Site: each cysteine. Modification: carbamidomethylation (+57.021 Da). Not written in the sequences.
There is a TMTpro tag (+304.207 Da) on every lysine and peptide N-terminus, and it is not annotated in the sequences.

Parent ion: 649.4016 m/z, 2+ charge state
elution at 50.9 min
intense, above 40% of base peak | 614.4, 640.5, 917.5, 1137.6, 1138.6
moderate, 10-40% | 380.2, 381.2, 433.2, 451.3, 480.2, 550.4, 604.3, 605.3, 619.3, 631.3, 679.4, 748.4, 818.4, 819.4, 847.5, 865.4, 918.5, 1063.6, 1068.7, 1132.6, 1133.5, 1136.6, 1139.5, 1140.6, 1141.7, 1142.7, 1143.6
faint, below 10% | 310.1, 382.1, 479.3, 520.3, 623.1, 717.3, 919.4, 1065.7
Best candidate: GASVEVK, 98%
PTMs: only the fixed ones; Elemental formula: C45[13C]14H102N10[15N]4O17; Share of listed intensity explained: 25%; Cleavages seen: 5 of 6; Species: Streptomyces formicae; Peptide ends: one end was not made by the enzyme; Residues whose order the peaks leave open: G1-A2
Annotated peaks: 451.3 y_1+, 550.4 y_2+, 679.4 y_3+, 865.4 y_5+, 433.2 b_2+, 520.3 b_3+, 619.3 b_4+, 310.1 b_4++, 748.4 b_5+, 847.5 b_6+ or y_5-H2O+, 640.5 precursor-H2O++

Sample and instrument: In terms of species, the sample is from Streptomyces formicae. Recorded for this sample: material: whole-cell biomass; medium: SFM agar; time: 5 days growth. Cleaved with trypsin. Data were collected with CID fragmentation on Orbitrap Eclipse. MS2 resolution: low (0.5 m/z tolerance).